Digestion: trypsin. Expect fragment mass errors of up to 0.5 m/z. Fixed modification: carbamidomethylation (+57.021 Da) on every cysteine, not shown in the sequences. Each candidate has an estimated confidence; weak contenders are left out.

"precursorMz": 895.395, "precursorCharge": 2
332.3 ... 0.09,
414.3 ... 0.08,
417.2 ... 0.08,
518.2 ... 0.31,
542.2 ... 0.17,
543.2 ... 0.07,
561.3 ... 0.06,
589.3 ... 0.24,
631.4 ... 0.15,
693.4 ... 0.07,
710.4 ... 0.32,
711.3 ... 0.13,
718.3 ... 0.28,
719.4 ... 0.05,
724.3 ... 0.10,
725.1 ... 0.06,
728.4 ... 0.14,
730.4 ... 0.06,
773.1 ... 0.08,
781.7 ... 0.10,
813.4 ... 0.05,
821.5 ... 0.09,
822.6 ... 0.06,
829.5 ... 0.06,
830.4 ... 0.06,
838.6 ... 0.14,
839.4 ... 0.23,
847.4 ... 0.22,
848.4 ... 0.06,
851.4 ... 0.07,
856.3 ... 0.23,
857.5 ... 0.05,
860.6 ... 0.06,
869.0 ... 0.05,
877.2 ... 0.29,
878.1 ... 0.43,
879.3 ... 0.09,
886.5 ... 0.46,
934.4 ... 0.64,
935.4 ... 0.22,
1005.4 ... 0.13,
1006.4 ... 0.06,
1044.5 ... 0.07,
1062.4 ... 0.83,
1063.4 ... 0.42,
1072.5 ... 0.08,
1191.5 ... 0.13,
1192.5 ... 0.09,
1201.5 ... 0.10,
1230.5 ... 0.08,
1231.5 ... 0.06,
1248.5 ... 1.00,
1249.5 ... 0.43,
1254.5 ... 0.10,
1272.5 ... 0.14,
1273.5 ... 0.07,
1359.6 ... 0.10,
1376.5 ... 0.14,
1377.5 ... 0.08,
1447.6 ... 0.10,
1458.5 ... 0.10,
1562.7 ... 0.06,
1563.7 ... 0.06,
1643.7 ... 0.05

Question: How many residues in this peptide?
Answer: Residue count: 18.

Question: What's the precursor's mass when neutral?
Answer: It is 1788.775 Da, since (m/z − 1.00728) × 2 gives that value.

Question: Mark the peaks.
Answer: y(3) = 332.3, y(5) = 518.2, y(6) = 589.3, y(7) = 718.3, y(8) = 847.4, y(9) = 934.4, y(10) = 1005.4, y(11) = 1062.4, y(12) = 1191.5, y(13) = 1248.5, y(14) = 1376.5, y(15) = 1447.6, y(15)²⁺ = 724.3, y(16) = 1562.7, y(16)²⁺ = 781.7, b(4) = 414.3, b(5) = 542.2, b(7) = 728.4, b(9) = 856.3, b(11) = 1072.5, b(12) = 1201.5, b(13) = 1272.5, b(15) = 1458.5, b(17) = 1643.7, y(8)-H2O = 829.5, y(13)-H2O = 1230.5, y(14)-NH3 = 1359.6, b(7)-H2O = 710.4, b(13)-H2O = 1254.5, precursor-H2O²⁺ = 886.5, b(5)+i = 543.2, y(7)+i = 719.4, y(8)+i = 848.4, b(9)+i = 857.5, y(9)+i = 935.4, y(10)+i = 1006.4, y(11)+i = 1063.4, y(12)+i = 1192.5, y(13)+i = 1249.5, b(13)+i = 1273.5, y(14)+i = 1377.5, y(16)+i = 1563.7

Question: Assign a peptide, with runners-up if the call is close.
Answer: INDAQGEGASEEAGEGQK - 0.99